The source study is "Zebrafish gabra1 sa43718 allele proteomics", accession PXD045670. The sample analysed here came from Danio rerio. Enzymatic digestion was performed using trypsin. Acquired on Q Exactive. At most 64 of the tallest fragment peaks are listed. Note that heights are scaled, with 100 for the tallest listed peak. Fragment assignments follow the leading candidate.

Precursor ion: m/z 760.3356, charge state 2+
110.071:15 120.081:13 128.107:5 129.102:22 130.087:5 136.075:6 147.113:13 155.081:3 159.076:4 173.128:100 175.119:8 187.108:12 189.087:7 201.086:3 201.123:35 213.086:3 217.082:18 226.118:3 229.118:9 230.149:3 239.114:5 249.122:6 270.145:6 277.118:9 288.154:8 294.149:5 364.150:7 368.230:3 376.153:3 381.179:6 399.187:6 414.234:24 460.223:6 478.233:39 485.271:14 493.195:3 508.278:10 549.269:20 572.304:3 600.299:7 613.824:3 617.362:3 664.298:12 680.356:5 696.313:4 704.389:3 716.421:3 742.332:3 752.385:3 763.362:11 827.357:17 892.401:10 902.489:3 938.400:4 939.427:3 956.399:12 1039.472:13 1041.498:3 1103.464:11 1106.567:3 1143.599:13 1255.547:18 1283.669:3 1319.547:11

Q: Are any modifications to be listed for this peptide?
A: Yes. Reportable: oxidation on M12.

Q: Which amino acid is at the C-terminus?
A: Lysine, written K.

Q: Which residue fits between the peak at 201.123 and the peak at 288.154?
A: The gap is 87.031, which matches serine (S), residue mass 87.032.

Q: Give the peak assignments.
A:
  147.11 y_1 +K
  294.15 y_2 +M(ox)
  381.18 y_3 +S
  478.23 y_4 +P
  549.27 y_5 +A
  664.30 y_6 +D
  827.36 y_7 +Y
  956.40 y_8 +E
  1103.46 y_9 +F
  1319.55 y_11 +SE
  201.12 b_2 +TV
  288.15 b_3 +S
  129.10 y_1-18
  130.09 y_1-17
  230.15 y_2-64
  277.12 y_2-17
  364.15 y_3-17
  414.23 y_4-64
  460.22 y_4-18
  485.27 y_5-64
  600.30 y_6-64
  763.36 y_7-64
  892.40 y_8-64
  938.40 y_8-18
  1039.47 y_9-64
  1255.55 y_11-64
  270.15 b_3-18
  399.19 b_4-18
  173.13 a_2
  187.11 internal VS
  189.09 internal SE-28
  217.08 internal SE
  493.20 internal SEFE
  120.08 Imm-F
  136.08 Imm-Y

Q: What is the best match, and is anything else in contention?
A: TVSEFEYDAPSM(ox)K, 99%

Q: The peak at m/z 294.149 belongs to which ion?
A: The signal at m/z 294.149 corresponds to y_2, namely the last 2 residues (MK), charge 1+.

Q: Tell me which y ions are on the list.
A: y1, y2, y3, y4, y5, y6, y7, y8, y9 and y11.